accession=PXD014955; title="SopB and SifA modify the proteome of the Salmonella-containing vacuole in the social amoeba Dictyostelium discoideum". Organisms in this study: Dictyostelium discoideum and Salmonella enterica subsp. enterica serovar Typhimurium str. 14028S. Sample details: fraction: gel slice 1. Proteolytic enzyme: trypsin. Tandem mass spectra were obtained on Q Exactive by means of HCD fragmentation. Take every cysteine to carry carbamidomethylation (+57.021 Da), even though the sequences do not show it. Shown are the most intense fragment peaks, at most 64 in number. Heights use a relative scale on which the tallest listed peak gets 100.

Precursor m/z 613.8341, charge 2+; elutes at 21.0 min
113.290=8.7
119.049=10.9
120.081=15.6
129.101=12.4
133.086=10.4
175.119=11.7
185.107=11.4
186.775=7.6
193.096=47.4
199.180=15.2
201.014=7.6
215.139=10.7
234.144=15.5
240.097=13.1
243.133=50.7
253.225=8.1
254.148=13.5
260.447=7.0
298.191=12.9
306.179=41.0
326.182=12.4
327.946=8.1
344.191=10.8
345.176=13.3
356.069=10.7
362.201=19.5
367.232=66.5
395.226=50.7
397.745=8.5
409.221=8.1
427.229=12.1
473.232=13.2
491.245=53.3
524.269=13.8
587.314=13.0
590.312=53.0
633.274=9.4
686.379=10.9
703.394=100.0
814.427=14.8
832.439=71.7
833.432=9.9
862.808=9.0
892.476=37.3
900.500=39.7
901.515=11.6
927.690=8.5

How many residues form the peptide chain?
Its length is 11 residues.

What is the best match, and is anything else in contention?
[Gln->pyro-Glu]-QGLIELVEQSK
Probability: 99%
Next best: -

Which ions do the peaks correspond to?
ion	m/z
y1-H2O	129.101
int IE-CO	215.139
y2	234.144
int IE	243.133
a3	254.148
y3-H2O	344.191
y3-NH3	345.176
y3	362.201
a4	367.232
b4	395.226
y4-H2O	473.232
y4	491.245
b5	524.269
y5	590.312
y6	703.394
y7-H2O	814.427
y7	832.439

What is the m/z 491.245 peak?
The signal at m/z 491.245 corresponds to y4, namely the last 4 residues (EQSK), charge 1+.

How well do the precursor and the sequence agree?
The theoretical m/z is 613.8350, which gives an error of -1.4 ppm.